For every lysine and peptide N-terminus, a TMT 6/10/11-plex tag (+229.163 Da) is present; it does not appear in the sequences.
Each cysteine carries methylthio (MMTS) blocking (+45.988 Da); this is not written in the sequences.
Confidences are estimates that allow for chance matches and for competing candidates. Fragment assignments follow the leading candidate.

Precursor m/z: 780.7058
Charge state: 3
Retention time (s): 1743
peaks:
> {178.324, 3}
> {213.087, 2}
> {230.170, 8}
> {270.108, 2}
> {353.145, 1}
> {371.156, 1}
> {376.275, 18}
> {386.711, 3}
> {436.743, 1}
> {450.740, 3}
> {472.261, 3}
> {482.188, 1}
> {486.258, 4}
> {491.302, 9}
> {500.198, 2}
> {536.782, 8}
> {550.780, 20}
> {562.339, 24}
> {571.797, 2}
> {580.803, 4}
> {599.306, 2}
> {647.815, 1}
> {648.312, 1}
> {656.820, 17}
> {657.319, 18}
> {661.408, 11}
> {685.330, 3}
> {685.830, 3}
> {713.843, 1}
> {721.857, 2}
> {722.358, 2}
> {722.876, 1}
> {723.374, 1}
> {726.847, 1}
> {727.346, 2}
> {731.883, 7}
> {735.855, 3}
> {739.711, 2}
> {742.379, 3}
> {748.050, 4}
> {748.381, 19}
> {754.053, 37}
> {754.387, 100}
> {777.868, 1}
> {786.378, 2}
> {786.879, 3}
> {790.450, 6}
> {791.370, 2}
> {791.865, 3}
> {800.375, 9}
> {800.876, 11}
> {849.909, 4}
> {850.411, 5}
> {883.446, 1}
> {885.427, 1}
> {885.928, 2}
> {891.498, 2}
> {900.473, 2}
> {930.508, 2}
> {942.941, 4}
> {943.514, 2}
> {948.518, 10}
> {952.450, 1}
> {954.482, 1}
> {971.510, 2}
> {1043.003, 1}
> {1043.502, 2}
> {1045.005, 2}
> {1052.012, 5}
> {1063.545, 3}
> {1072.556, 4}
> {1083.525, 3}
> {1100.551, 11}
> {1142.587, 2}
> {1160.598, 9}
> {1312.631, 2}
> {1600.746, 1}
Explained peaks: 230.170 (tag ion); 270.108 (internal PDG); 376.275 (y1+); 386.711 (b4++); 450.740 (b5++); 486.258 (b6++); 491.302 (y2+); 550.780 (b7++); 562.339 (y3+); 571.797 (y9-H3PO4++); 599.306 (b8++); 647.815 (b9-H2O++); 648.312 (b9-NH3++); 656.820 (b9++); 657.319 (b9++ M+1); 661.408 (y4+); 685.330 (b10++); 685.830 (b10++ M+1); 726.847 (b11-H3PO4++); 727.346 (b11-H3PO4++ M+1); 748.050 (prec-H3PO4+++); 790.450 (y5+); 791.370 (b12-H3PO4++); 791.865 (b12-H3PO4++ M+1); 883.446 (b5-NH3+); 900.473 (b5+); 930.508 (y7-H3PO4+); 943.514 (a6+); 954.482 (b6-NH3+); 971.510 (b6+); 1072.556 (a7+); 1083.525 (b7-NH3+); 1100.551 (b7+); 1142.587 (y9-H3PO4+); 1312.631 (b9+)
First choice: QREEQAEPDGT[Phospho]EVADK
Estimated probability: 99%
Competing matches: none in contention
PTMs: phosphorylation on T11
Calculated monoisotopic mass: 2339.1048 Da
Explained intensity: 42%
Bonds covered: 12 of 15
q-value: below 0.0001
Observed mass: 2339.096 Da

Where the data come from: Material from Mus musculus was analysed. Recorded for this sample: strain: C57BL/6J; material: quadriceps muscle; extract: TiO2 phosphopeptide enrichment (acetyl-lysine flow-through); sex: female; mixed groups: young, aged, aged + Corylin, pooled reference. Protease used: trypsin. Instrument: Orbitrap Fusion Lumos.